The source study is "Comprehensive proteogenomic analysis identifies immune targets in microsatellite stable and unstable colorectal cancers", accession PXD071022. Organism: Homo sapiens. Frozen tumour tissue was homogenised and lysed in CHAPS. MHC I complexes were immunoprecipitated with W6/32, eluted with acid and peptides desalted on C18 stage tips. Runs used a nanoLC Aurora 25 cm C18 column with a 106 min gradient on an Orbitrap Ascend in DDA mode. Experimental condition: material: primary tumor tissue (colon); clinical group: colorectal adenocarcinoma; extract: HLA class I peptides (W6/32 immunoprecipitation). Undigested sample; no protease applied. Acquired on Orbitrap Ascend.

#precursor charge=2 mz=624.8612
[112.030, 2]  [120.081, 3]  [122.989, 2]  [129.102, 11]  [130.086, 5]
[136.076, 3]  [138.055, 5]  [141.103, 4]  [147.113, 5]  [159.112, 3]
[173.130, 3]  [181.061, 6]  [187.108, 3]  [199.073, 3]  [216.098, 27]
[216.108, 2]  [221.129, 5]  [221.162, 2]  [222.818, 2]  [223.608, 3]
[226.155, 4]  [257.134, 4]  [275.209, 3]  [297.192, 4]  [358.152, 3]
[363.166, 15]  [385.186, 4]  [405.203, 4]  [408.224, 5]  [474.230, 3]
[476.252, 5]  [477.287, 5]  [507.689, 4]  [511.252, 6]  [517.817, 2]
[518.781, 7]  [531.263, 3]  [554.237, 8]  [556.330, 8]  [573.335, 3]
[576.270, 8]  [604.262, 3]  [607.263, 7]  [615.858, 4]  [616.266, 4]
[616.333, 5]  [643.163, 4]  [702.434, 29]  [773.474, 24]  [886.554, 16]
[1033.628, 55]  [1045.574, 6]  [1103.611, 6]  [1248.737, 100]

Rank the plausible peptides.
1) SQFLAPKAMKK: 99%

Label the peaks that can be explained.
120.081 [F immonium] | 129.102 [y1-H2O+] | 130.086 [y1-NH3+] | 147.113 [y1+] | 199.073 [b2-NH3+] | 216.098 [b2+] | 226.155 [PK internal] | 275.209 [y2+] | 297.192 [APK internal] | 363.166 [b3+] | 476.252 [b4+] | 477.287 [y4+] | 556.330 [PKAMK internal] | 615.858 [p-H2O++] | 702.434 [y6+] | 773.474 [y7+] | 886.554 [y8+] | 1033.628 [y9+]

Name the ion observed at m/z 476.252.
The ion b4+ gives the peak at m/z 476.252; it corresponds to the first 4 residues (SQFL), charge 1+.

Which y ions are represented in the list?
y1, y2, y4, y6, y7, y8 and y9.

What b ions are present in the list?
b2, b3 and b4.